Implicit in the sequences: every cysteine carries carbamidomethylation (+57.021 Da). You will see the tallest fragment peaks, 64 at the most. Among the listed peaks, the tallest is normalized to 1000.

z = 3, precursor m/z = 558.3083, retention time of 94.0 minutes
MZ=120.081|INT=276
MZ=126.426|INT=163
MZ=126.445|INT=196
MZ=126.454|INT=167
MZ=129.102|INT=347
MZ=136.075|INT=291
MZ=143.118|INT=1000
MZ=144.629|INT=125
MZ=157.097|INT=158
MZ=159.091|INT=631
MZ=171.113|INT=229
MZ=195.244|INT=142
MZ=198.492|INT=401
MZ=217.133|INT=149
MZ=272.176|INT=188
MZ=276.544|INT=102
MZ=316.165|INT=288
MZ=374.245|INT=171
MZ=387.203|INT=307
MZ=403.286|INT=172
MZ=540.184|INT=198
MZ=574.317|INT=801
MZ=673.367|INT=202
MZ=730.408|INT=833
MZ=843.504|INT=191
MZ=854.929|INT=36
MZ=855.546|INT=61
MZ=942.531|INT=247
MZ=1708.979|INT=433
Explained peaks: 374.245 (y3), 574.317 (y5), 730.408 (y7), 843.504 (y8), 171.113 (b2), 129.102 (y1-H2O), 143.118 (a2), 157.097 (int(GV)), 316.165 (int(PFA)), 387.203 (int(ISW)), 120.081 (Imm-F), 159.091 (Imm-W)
Shortlist:
1. GISWPFAALGVAELNK, 90%
Elemental formula: C79H121N19O21 | Monoisotopic mass: 1671.8984 Da | Share of listed intensity explained: 62% | Cleavages seen: 5 of 15 | Protein: Uncharacterized protein (SMACR_08610, A0A8S8ZIB3) | Organism: Sordaria macrospora

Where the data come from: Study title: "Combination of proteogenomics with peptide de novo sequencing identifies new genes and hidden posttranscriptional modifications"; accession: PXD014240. In terms of species, the sample is from Sordaria macrospora. The sample: strain: R19027 (wild type); genotype: wild type; genome: PRJNA391581; material: mycelium; time: 7 days; medium: BMM liquid medium; method: trypsin digestion, pH 8. Digestion of the proteins employed trypsin.